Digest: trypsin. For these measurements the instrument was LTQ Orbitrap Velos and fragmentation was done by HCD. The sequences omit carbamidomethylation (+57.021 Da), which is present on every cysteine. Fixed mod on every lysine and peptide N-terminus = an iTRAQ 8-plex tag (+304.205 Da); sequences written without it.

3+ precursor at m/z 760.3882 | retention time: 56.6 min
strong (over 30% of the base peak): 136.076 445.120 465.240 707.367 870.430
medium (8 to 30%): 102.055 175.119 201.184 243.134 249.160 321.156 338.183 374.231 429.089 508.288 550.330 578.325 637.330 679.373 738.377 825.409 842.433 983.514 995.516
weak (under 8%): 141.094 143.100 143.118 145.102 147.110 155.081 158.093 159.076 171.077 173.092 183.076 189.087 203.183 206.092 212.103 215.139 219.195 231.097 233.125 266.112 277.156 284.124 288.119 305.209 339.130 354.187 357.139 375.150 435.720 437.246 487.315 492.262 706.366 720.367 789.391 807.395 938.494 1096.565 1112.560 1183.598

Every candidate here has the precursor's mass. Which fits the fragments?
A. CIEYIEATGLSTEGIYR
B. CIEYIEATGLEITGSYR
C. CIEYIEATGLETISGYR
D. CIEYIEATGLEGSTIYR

Answer: A, CIEYIEATGLSTEGIYR.

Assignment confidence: 99%
Fragment annotation: imm. E = 102.06, imm. Y = 136.08, internal-AT-H2O = 155.08, y1-NH3 = 158.09, internal-TG = 159.08, internal-ST-H2O = 171.08, internal-AT = 173.09, y1 = 175.12, internal-ST = 189.09, internal-IE-CO = 215.14, internal-TE = 231.10, internal-IE = 243.13, internal-YI-CO = 249.16, internal-YI = 277.16, internal-TEG = 288.12, intact tag = 305.21, y2-NH3 = 321.16, y2 = 338.18, internal-STEG = 375.15, a1 = 437.25, b1 = 465.24, y4 = 508.29, a2 = 550.33, b2 = 578.33, y5 = 637.33, a3 = 679.37, b3 = 707.37, y6-H2O = 720.37, y6 = 738.38, y7-H2O = 807.40, y7 = 825.41, a4 = 842.43, b4 = 870.43, y8 = 938.49, b5 = 983.51, y9 = 995.52, y10 = 1096.57, b6 = 1112.56, b7 = 1183.60